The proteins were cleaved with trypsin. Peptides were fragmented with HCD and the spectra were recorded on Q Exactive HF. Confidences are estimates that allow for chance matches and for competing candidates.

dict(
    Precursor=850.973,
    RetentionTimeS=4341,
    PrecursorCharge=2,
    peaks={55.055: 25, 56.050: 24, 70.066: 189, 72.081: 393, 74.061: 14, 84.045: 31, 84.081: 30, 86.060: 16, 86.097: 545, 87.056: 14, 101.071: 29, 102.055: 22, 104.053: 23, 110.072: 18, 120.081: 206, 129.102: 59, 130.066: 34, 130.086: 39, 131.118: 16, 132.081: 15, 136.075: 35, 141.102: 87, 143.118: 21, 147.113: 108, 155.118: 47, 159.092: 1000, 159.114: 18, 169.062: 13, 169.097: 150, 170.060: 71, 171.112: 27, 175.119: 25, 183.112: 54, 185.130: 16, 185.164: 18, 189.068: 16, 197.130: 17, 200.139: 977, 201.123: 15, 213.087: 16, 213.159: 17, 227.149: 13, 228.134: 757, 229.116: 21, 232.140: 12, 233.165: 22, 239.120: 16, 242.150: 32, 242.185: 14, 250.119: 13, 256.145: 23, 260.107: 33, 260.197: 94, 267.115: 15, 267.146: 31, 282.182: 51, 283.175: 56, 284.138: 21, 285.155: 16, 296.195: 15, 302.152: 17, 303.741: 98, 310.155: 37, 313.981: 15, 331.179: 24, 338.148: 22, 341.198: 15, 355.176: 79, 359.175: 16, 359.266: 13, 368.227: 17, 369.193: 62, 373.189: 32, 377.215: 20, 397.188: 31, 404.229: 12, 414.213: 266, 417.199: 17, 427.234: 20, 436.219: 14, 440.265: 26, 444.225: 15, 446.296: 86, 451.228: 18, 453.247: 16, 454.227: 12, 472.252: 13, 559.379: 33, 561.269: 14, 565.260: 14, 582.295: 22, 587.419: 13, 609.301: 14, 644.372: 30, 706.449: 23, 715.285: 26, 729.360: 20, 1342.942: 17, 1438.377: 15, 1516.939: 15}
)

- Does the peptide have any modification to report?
  None to report.

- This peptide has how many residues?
  15 residues long.

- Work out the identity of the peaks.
  y1+ +K	147.113
y2+ +I	260.197
y3+ +V	359.266
y4+ +S	446.296
y5+ +I	559.379
y6+ +F	706.449
y12++	644.372
b2+ +NI	228.134
b3+ +W	414.213
y1-H2O+	129.102
y1-NH3+	130.086
y2-H2O+	242.185
b3-NH3+	397.188
a1+	87.056
a2+	200.139
int PA-CO	141.102
int LG-CO	143.118
int PA	169.097
int LG	171.112
int IS-H2O	183.112
int AL	185.130
int VI-CO	185.164
int IS	201.123
int VI	213.159
int ALG	242.150
int WP-CO	256.145
int PAL	282.182
int WP	284.138
int LGN	285.155
int WPA	355.176
int PALGN	453.247
P immonium	70.066
V immonium	72.081
E-H2O immonium	84.045
K-NH3 immonium	84.081
L/I immonium	86.097
E immonium	102.055
F immonium	120.081
W immonium	159.092

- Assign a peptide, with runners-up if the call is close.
  NIWPALGNEFISVIK, probability 99%

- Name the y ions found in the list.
  y1, y2, y3, y4, y5, y6 and y12.

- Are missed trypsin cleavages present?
  No missed cleavages.

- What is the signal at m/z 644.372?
  The ion y12++ accounts for m/z 644.372: the last 12 residues (PALGNEFISVIK), charge 2+.

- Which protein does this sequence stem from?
  Periplasmic component/domain (HisJ) (FTRO_0080690, A0A3F3HB77), residues 414 to 428.